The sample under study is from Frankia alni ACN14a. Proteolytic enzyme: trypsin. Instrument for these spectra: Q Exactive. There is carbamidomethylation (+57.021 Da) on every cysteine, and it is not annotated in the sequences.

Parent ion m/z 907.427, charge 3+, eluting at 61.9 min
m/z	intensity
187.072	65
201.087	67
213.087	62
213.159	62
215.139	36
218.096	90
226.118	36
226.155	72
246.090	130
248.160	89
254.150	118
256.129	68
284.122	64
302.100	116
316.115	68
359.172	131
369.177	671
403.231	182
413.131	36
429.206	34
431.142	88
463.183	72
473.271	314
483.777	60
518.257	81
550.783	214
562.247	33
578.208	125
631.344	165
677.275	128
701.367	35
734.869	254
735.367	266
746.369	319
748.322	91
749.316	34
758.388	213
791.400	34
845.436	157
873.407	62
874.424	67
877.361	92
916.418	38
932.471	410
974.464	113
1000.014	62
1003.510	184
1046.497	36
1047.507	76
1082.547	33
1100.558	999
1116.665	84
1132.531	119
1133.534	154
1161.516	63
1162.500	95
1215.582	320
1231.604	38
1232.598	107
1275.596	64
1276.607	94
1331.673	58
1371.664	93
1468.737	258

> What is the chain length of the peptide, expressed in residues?
It contains 25 residues.

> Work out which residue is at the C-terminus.
Arginine [R].

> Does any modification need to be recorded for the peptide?
Negative.

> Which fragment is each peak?
187.07 = GE internal; 201.09 = AE internal; 213.09 = DP internal; 254.15 = PGV internal; 256.13 = PAS internal; 284.12 = DPA internal; 302.10 = b3; 316.12 = GEE internal; 369.18 = PGVD internal; 403.23 = y3; 413.13 = b4-H2O; 431.14 = b4; 463.18 = GEEF internal; 518.26 = y4; 550.78 = y10²⁺; 578.21 = b5; 631.34 = y5; 677.28 = b6; 734.87 = y14²⁺; 735.37 = y14²⁺ iso1; 746.37 = y6; 748.32 = b7; 791.40 = y15²⁺; 845.44 = y7; 877.36 = b8; 932.47 = y8; 1003.51 = y9; 1082.55 = y10-H2O; 1100.56 = y10; 1215.58 = y11; 1371.66 = y13; 1468.74 = y14

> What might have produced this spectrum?
1. DGEEFVAEFDLPGVDPASVDLDVER (confidence 99%)
Another precursor seems to contribute: NMITGAAQMDGAILVVSATDGPMPQTK (3+), giving 246.09 = b2; 248.16 = y2; 473.27 = y4; 701.37 = y6; 758.39 = y7; 974.46 = y9; 1132.53 = y11; 1231.60 = y12